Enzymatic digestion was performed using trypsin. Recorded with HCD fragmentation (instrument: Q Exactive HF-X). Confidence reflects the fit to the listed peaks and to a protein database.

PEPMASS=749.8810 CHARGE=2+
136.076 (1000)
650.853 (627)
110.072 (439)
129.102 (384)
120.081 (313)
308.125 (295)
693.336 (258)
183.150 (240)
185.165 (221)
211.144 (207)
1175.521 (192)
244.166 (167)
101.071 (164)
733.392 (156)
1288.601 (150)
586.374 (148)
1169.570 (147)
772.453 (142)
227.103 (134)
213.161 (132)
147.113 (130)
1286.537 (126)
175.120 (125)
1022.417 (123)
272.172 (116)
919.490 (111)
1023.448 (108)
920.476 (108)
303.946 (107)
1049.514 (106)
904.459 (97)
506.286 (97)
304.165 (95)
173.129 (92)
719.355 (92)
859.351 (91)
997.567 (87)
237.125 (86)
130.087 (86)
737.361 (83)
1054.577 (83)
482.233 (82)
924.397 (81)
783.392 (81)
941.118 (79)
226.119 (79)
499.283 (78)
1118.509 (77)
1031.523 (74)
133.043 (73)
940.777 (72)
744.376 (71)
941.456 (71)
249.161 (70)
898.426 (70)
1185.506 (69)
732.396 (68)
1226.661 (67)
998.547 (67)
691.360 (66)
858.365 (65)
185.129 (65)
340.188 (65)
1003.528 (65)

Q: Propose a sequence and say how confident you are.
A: LPLGGYDYNPHPR, very high

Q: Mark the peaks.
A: 175.120 is y1 +R; 272.172 is y2 +P; 506.286 is y4 +PH; 783.392 is y6 +YN; 898.426 is y7 +D; 1118.509 is y9 +GY; 1175.521 is y10 +G; 1288.601 is y11 +L; 693.336 is y12^2 +P; 211.144 is b2 +LP; 183.150 is a2; 110.072 is imm(H); 136.076 is imm(Y)

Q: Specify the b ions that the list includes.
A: b2.

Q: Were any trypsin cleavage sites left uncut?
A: None.

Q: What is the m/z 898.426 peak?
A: That peak, m/z 898.426, is y7: the last 7 residues (DYNPHPR), charge 1+.